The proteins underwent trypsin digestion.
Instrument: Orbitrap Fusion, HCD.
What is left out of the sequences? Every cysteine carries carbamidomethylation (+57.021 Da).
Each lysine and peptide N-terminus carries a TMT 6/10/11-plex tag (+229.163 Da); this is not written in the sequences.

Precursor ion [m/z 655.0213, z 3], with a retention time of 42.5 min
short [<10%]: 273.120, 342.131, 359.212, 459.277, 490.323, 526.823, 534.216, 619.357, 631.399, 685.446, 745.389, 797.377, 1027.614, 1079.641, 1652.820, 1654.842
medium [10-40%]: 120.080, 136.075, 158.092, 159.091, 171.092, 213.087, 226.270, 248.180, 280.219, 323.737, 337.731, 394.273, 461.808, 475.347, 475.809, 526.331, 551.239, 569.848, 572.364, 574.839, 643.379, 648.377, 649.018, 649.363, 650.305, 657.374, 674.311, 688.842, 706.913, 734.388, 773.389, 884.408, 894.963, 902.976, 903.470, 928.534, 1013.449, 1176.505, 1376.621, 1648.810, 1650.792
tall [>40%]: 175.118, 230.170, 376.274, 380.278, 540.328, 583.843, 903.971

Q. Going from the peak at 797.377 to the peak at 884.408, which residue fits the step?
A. The match is serine (S): gap 87.031, residue mass 87.032.

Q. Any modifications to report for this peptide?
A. No modification to report.

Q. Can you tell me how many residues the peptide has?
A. 13 residues in total.

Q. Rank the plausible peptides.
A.
* KSLYESFVSSSDR - secure

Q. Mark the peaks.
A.
  120.080 imm(F)
  136.075 imm(Y)
  158.092 y1-NH3+
  175.118 y1+
  230.170 whole tag
  273.120 y2-NH3+
  337.731 b2++
  394.273 b3++
  475.809 b4++
  534.216 y5-NH3+
  540.328 b5++
  551.239 y5+
  574.839 b6-H2O++
  583.843 b6++
  648.377 b7-H2O++
  649.018 p-H2O+++
  650.305 y6+
  657.374 b7++
  706.913 b8++
  797.377 y7+
  884.408 y8+
  894.963 b12++
  1013.449 y9+
  1079.641 b5+
  1176.505 y10+
  1376.621 y12+

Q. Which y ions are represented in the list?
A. y1, y5, y6, y7, y8, y9, y10 and y12.

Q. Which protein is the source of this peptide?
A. Negative elongation factor E (NELFE, P18615), residues 130 to 142.

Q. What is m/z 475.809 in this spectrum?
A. m/z 475.809, ion b4++, the first 4 residues (KSLY), charge 2+.